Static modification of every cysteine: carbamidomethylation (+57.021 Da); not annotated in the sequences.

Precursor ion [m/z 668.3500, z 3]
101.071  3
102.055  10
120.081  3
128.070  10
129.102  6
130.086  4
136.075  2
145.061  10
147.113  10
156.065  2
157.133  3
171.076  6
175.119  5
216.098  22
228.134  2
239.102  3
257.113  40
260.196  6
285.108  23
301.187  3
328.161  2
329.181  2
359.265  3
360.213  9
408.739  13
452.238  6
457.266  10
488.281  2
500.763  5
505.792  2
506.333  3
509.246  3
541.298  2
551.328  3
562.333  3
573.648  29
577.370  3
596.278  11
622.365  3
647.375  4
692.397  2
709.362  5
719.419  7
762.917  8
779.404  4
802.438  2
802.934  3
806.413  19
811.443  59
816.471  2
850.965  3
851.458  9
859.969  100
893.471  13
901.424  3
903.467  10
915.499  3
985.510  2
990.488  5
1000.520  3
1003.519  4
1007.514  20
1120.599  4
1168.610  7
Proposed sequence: [+26.0157]-EEPPSLRPAPPPISGGGYR, highly likely
Modifications: an acetaldehyde adduct on the N-terminus
Calculated mass: 2002.0272 Da
Error: +0.5 ppm
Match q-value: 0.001
Protein's organism: Mus musculus
Neutral mass: 2002.028 Da
Order not fixed by the main ion series: S5-R7, P8-A9, G15-Y18
What each peak is:
E immonium 102.055
a1 128.070
Y immonium 136.075
internal-SG 145.061
b1 156.065
y1 175.119
a2 257.113
b2 285.108
y9(2+) 452.238
y10(2+) 500.763
y5 509.246
y16(3+) 541.298
internal-PPSLR 551.328
y17(3+) 573.648
y6 596.278
internal-PSLRPA 622.365
y7 709.362
y15(2+) 762.917
y16-H2O(2+) 802.438
y16-NH3(2+) 802.934
y8 806.413
y16(2+) 811.443
y17-H2O(2+) 850.965
y17-NH3(2+) 851.458
y17(2+) 859.969
y9 903.467
b9-H2O 985.510
y10 1000.520
b9 1003.519
y12 1168.610

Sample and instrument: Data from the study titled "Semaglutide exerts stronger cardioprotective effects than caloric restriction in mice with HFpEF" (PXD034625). The sample was sourced from Mus musculus. The protease here was trypsin. Method used for fragmentation: HCD.